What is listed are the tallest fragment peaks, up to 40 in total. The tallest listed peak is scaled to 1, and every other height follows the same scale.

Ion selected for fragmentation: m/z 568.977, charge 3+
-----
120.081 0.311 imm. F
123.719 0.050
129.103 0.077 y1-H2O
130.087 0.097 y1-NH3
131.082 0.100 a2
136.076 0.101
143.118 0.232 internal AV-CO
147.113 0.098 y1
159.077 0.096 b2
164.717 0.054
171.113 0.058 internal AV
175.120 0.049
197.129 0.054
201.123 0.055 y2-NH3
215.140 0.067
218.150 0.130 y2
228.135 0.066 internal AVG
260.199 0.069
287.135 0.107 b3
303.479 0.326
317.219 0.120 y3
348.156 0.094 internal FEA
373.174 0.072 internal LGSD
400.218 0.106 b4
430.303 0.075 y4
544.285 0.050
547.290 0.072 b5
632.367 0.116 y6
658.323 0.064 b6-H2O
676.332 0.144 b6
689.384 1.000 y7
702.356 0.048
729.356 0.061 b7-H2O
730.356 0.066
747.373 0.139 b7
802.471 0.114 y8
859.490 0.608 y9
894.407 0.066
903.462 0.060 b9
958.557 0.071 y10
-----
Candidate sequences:
1) SAQIFEAVGLGSDLVAK (prob. 0.99)
Mods: none; Calculated mass: 1703.9094 Da; Explained intensity: 81%; Backbone bonds with an ion: 14 of 16; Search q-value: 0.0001; Organism: Drosophila melanogaster; Observed mass: 1703.909 Da; Stretches of unproven order: S1-A2, S12-D13

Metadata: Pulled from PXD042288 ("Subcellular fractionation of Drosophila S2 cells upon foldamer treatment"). The origin of the sample is Drosophila melanogaster. Sample details: material: cultured cells; medium: Schneider's Drosophila medium; time: 48 h. Proteolysis: trypsin. Instrument used: Q Exactive HF. Fragmentation used: HCD.